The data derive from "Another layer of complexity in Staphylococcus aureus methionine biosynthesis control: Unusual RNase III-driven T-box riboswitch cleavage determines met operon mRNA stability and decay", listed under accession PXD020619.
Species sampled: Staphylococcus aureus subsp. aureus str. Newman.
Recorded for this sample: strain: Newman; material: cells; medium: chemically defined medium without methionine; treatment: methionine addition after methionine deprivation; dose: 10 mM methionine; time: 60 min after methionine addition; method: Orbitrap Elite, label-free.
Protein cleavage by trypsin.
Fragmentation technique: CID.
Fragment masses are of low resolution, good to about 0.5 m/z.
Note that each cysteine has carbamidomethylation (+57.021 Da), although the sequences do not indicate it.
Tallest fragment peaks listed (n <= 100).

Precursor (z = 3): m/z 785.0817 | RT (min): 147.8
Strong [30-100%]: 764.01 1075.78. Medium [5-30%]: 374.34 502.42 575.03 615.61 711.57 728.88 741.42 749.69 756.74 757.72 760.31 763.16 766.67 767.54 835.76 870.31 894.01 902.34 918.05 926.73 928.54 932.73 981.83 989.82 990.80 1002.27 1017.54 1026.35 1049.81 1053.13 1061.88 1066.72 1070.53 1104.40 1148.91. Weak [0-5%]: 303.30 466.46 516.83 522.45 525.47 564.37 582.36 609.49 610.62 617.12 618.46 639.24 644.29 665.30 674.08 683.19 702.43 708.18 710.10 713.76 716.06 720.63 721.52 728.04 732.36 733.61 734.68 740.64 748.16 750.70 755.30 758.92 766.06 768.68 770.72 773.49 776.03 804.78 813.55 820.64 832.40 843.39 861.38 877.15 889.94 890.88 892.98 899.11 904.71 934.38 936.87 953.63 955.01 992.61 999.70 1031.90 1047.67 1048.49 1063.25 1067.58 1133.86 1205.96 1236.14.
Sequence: VDVKDYDTLVSEGFGLLQAVGK [99%]
Molecular formula: C106H169N25O35
Calculated monoisotopic mass: 2352.2213 Da
Mass error: +0.8 ppm
Share of listed intensity explained: 42%
Source protein: Probable cytosol aminopeptidase (ampA, A0A0H3K700)
Protein positions: 210-231
Precursor neutral mass: 2352.223 Da
Stretches of unproven order: V1-D2, V3-Y6, D7-L9, S11-E12, F14-L16
Assigned peaks: 502.42 (y5) | 615.61 (y6) | 932.73 (y9) | 989.82 (y10) | 1205.96 (y12) | 1070.53 (y20++) | 720.63 (b6) | 1049.81 (b9) | 1148.91 (b10) | 870.31 (b16++) | 926.73 (b17++) | 990.80 (b18++) | 1026.35 (b19++) | 1075.78 (b20++) | 1104.40 (b21++) | 981.83 (b18-H2O++) | 1066.72 (b20-H2O++)